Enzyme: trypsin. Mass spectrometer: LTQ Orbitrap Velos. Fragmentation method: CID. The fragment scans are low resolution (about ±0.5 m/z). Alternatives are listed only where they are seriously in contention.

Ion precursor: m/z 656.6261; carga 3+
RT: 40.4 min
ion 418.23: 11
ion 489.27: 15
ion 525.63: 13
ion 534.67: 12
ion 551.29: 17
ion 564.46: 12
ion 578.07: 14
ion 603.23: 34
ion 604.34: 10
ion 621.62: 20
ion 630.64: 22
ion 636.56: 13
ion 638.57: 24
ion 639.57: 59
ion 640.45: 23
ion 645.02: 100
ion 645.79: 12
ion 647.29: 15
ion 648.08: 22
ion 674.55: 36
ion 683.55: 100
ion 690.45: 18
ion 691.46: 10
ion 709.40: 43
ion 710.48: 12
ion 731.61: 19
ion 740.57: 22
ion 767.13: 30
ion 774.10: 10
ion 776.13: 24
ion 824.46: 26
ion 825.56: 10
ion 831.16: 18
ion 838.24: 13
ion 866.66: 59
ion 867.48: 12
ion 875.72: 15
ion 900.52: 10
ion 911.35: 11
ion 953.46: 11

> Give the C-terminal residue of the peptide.
Lysine, i.e. K.

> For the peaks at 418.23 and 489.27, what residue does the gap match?
The residue matching the gap of 71.04 is alanine (A), residue mass 71.04.

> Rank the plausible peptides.
SMAQANSPLDEDGTFQEK (99%)

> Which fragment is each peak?
551.29 y4 | 709.40 y6 | 824.46 y7 | 953.46 y8 | 534.67 y9^2 | 639.57 y11^2 | 683.55 y12^2 | 740.57 y13^2 | 776.13 y14^2 | 875.72 y16^2 | 418.23 b4 | 489.27 b5 | 603.23 b6 | 690.45 b7 | 900.52 b9 | 911.35 b17^2 | 674.55 y12-H2O^2 | 604.34 b6 isotope | 691.46 b7 isotope | 710.48 y6 isotope | 825.56 y7 isotope

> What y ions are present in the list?
y4, y6, y7, y8, y9, y11, y12, y13, y14 and y16.

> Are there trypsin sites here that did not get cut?
Zero.

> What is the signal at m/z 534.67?
m/z 534.67 represents y9^2, namely the last 9 residues (DEDGTFQEK), charge 2+.